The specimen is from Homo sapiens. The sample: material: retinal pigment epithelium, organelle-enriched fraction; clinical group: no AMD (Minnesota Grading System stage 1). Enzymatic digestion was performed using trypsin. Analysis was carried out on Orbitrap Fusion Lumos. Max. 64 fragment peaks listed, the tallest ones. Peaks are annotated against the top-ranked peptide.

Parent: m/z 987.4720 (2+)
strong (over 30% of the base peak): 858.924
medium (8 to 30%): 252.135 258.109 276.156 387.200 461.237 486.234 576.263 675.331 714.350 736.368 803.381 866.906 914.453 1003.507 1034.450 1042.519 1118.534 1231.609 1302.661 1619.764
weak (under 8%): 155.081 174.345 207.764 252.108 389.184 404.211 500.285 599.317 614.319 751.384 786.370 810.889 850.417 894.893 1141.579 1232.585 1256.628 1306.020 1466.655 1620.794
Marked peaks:
* 858.92 = y16^2
* 576.26 = y5
* 461.24 = y4
* 1118.53 = y10
* 258.11 = b2
* 803.38 = y7
* 1003.51 = y9
* 1231.61 = y11
* 486.23 = internal-PPGYA
* 252.14 = internal-PPG
* 675.33 = y6
* 276.16 = y2
* 914.45 = y17-NH3^2
* 1302.66 = y12
* 786.37 = y7-NH3
* 599.32 = internal-PPGYAI
* 850.42 = y16-NH3^2
* 389.18 = internal-PGYA
* 404.21 = y3
* 155.08 = internal-PG
Possible sequences:
1. EQPPGYAIDTVQVN(+0.98)GQEK: 99%
PTMs: deamidation on N14 | Molecular formula: C85H132N22O32 | Explained intensity: 65% | Cleavages seen: 11 of 17 | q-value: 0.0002 | Measured neutral mass: 1972.929 Da | Residues whose order the peaks leave open: E1-Q2, P3-Y6, T10-V11, E17-K18